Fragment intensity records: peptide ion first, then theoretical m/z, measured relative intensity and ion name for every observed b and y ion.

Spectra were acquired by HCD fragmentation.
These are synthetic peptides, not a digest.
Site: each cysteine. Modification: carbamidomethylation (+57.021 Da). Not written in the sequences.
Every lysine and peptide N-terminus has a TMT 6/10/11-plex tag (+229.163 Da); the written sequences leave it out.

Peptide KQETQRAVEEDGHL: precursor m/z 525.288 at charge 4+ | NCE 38
<132.102, 50> y1
<269.161, 90> y2
<294.218, 40> b1^2
<326.182, 70> y3
<358.247, 30> b2^2
<410.584, 60> b6^3
<422.768, 60> b3^2
<434.263, 20> b7^3
<441.209, 20> y4
<467.286, 30> b8^3
<473.292, 50> b4^2
<510.300, 100> b9^3
<537.321, 40> b5^2
<553.314, 100> b10^3
<591.656, 830> b11^3
<610.663, 1000> b12^3
<656.350, 20> b13^3
<699.294, 10> y6
<764.946, 20> b9^2
<829.467, 10> b10^2
<886.981, 30> b11^2
<915.492, 60> b12^2

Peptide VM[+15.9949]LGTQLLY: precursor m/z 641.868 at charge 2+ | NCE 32
<182.081, 70> y1
<295.165, 100> y2
<329.239, 20> b1
<476.274, 70> b2
<589.358, 80> b3
<646.380, 170> b4
<747.427, 140> b5
<875.486, 1000> b6
<988.570, 640> b7
<1101.654, 40> b8

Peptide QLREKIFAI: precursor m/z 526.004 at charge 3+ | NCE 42
<120.081, 1000> imm(F)
<132.102, 333> y1
<203.139, 315> y2
<314.211, 167> b3^2
<350.207, 37> y3
<358.229, 667> b1
<378.732, 111> b4^2
<471.313, 296> b2
<553.350, 93> y7^2
<557.361, 93> b5^2
<609.892, 352> y8^2
<613.903, 74> b6^2
<687.437, 111> b7^2
<756.457, 204> b4
<820.549, 74> y5
<949.592, 74> y6